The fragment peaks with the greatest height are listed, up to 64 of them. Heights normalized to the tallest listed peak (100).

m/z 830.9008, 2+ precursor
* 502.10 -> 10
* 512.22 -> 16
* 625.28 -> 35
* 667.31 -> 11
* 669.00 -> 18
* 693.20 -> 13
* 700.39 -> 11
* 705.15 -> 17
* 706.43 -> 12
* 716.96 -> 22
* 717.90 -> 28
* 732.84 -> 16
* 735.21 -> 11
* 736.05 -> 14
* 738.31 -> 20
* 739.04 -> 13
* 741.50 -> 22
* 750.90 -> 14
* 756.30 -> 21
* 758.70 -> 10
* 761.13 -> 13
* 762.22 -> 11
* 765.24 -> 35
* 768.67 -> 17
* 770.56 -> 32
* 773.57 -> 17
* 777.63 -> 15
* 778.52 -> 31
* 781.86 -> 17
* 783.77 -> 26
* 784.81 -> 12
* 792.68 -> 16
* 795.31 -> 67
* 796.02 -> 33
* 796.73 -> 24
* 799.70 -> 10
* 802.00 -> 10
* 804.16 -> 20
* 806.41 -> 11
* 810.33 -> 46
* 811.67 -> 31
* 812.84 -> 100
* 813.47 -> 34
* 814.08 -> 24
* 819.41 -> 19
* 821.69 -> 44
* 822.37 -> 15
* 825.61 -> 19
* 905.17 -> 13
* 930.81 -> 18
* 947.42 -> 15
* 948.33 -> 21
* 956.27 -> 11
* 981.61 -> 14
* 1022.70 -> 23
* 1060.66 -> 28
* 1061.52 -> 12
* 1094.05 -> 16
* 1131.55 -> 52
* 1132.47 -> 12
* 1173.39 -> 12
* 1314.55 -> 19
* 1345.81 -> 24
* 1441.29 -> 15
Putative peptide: AN[+0.9840]EDVALIEQETAEK, fairly high
PTMs: deamidation on N2
Monoisotopic mass: 1659.7839 Da
Mass error: +1.9 ppm
Cleavages seen: 6 of 14
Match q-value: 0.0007
Observed mass: 1659.787 Da
Peak identities: 512.22 is b5-H2O, 795.31 is y14^2+, 821.69 is precursor-H2O^2+, 947.42 is y8, 1060.66 is y9, 1061.52 is y9 isotope, 1131.55 is y10, 1132.47 is y10 isotope, 1314.55 is b12, 1345.81 is y12

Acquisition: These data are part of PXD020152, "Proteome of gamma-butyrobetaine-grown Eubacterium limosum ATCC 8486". This sample is of Eubacterium limosum origin. The sample: strain: ATCC 8486; genome: CP019962.1; material: cells; treatment: gamma-butyrobetaine as growth substrate; dose: 50 mM; medium: defined anaerobic low salt medium. Protease used: trypsin. Data were collected on Orbitrap Fusion. Fragment tolerance: 0.5 m/z.